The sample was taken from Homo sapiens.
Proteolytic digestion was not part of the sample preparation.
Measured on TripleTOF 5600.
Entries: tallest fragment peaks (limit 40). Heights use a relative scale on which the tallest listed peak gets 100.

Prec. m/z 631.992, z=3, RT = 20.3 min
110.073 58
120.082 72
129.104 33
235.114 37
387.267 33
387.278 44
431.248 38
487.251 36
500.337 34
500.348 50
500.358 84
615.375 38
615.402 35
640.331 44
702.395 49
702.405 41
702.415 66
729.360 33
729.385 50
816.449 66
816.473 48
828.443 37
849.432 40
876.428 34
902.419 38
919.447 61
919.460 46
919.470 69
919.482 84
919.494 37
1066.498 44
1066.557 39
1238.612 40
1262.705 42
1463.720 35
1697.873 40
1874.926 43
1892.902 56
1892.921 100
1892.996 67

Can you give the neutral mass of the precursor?
Taking the proton mass 1.00728 off the m/z and then multiplying by 3 gives 1892.954 Da.

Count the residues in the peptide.
17 amino acid residues.

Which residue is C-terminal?
Arginine, symbol R.

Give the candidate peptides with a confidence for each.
{"VPPHPQTAFCNSDLVIR": "99%"}

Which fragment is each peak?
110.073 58 imm H
120.082 72 imm F
129.104 33 unassigned
235.114 37 unassigned
387.267 33 y3
387.278 44 unassigned
431.248 38 b4
487.251 36 unassigned
500.337 34 unassigned
500.348 50 unassigned
500.358 84 y4
615.375 38 y5
615.402 35 unassigned
640.331 44 unassigned
702.395 49 unassigned
702.405 41 unassigned
702.415 66 y6
729.360 33 unassigned
729.385 50 unassigned
816.449 66 y7
816.473 48 unassigned
828.443 37 b8
849.432 40 y15²⁺
876.428 34 unassigned
902.419 38 unassigned
919.447 61 unassigned
919.460 46 unassigned
919.470 69 y8
919.482 84 unassigned
919.494 37 unassigned
1066.498 44 unassigned
1066.557 39 unassigned
1238.612 40 y11
1262.705 42 unassigned
1463.720 35 y13
1697.873 40 y15
1874.926 43 unassigned
1892.902 56 unassigned
1892.921 100 unassigned
1892.996 67 unassigned

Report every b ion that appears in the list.
b4 and b8.

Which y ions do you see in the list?
y3, y4, y5, y6, y7, y8, y11, y13 and y15.

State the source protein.
Metalloproteinase inhibitor 1 (TIMP1, P01033), residues 27 to 43.

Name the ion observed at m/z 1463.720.
The m/z 1463.720 peak is y13, meaning the last 13 residues (PQTAFCNSDLVIR), charge 1+.